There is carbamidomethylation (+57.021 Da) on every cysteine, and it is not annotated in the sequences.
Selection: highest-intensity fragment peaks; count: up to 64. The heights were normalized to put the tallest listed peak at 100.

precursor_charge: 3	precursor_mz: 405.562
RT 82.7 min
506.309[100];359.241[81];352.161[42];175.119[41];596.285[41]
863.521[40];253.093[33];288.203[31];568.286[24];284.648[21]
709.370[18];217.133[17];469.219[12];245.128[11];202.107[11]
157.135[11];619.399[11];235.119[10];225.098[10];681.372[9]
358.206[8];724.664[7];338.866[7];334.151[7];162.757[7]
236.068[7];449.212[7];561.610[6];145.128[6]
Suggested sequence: VDHPFLFAIR - confident, 99%
PTMs: none | Molecular formula: C59H87N15O13 | Calculated monoisotopic mass: 1213.6608 Da | Bonds covered: 7 of 9 | From protein: Serpin domain-containing protein (RvY_04665-1, A0A1D1V2B4) | Residues: 371-380 | Species: Ramazzottius varieornatus | Observed mass: 1213.664 Da
Annotated peaks:
506.309[100] <y4>;359.241[81] <y3>;352.161[42] <b3>;175.119[41] <y1>;596.285[41] <b5>
863.521[40] <y7>;253.093[33] <int. DH>;288.203[31] <y2>;568.286[24] <a5>;284.648[21] <?>
709.370[18] <b6>;217.133[17] <int. PF-CO>;469.219[12] <?>;245.128[11] <int. PF>;202.107[11] <?>
157.135[11] <?>;619.399[11] <y5>;235.119[10] <int. HP>;225.098[10] <int. DH-CO>;681.372[9] <a6>
358.206[8] <?>;724.664[7] <?>;338.866[7] <?>;334.151[7] <b3-H2O>;162.757[7] <?>
236.068[7] <?>;449.212[7] <b4>;561.610[6] <?>;145.128[6] <?>

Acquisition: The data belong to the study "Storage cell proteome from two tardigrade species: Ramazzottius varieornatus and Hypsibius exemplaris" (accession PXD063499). The study's record names Ramazzottius varieornatus and Hypsibius exemplaris. enzyme=trypsin. Which instrument and fragmentation? Orbitrap Exploris 480 and HCD.